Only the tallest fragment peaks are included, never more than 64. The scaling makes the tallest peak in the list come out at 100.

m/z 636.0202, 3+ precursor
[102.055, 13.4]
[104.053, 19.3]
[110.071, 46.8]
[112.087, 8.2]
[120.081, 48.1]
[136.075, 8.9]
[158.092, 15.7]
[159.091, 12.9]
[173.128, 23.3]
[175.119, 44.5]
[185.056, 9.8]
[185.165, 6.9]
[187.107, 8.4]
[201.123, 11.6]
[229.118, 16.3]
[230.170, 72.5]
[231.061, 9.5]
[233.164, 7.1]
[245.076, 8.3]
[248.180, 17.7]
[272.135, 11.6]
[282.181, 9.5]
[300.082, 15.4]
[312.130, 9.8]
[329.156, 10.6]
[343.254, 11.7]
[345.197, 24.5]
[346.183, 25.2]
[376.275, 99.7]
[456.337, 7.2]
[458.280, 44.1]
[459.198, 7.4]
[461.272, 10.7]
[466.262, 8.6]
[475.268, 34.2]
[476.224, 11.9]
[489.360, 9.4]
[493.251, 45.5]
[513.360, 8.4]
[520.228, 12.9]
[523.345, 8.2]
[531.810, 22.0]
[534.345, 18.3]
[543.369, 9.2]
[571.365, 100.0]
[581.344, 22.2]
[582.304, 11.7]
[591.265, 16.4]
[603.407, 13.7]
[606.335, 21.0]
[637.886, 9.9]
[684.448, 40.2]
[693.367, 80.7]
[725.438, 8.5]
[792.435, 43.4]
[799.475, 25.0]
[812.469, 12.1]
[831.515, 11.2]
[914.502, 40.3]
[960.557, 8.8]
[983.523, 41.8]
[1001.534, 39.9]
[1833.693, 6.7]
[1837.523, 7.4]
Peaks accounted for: 175.119 -> y1 +R, 346.183 -> y3 +GN, 493.251 -> y4 +F, 606.335 -> y5 +L, 693.367 -> y6 +S, 792.435 -> y7 +V, 345.197 -> b1 +[+229.1629]-D, 458.280 -> b2 +L, 571.365 -> b3 +L, 684.448 -> b4 +L, 799.475 -> b5 +D, 914.502 -> b6 +D, 1001.534 -> b7 +S, 158.092 -> y1-NH3, 272.135 -> y2-NH3, 329.156 -> y3-NH3, 476.224 -> y4-NH3, 983.523 -> b7-H2O, 543.369 -> a3, 173.128 -> int. SL-CO, 187.107 -> int. VS, 201.123 -> int. SL, 229.118 -> int. LD, 231.061 -> int. DD, 112.087 -> immonium R-NH3, 120.081 -> immonium F, 230.170 -> cleaved tag
Likeliest peptide: [+229.1629]-DLLLDDSLVSLFGNR, 0.99
Theoretical neutral mass: 1905.0410 Da | Matched intensity: 60% | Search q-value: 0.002 | From protein: Peroxiredoxin-5, mitochondrial (Prdx5, P99029) | Residues: 158-172 | Protein's organism: Mus musculus | Termini: one end was not made by the enzyme | Residues whose order the peaks leave open: G13-N14

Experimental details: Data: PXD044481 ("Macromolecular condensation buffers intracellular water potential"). Sample organism: Mus musculus. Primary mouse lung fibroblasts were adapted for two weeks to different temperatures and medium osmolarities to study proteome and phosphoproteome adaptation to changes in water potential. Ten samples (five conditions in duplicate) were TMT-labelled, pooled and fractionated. Experimental condition: material: primary lung fibroblasts; tmt channels: control, hypoosmotic, hyperosmotic, low temperature, high temperature (duplicates) mixed in one run. Protein digestion was performed with trypsin. The instrument was Q Exactive, and the fragmentation method was HCD.